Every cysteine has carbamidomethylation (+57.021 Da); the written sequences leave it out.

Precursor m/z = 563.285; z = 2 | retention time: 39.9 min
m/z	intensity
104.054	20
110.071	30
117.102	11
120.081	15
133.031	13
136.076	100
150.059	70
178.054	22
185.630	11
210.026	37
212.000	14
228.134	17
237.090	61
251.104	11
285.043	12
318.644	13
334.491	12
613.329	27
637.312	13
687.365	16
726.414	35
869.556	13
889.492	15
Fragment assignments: 136.08 = imm Y, 150.06 = y1, 237.09 = y2, 726.41 = b6, 613.33 = b5, 104.05 = imm M, 251.10 = YS internal
Peptide call: KIQNEIYSM (0.99)
Elemental formula: C49H80N12O16S | Calculated mass: 1124.5536 Da | Share of listed intensity explained: 55% | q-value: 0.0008

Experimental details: Peptides were produced with trypsin as the protease. The instrument was Q Exactive, and the fragmentation method was HCD.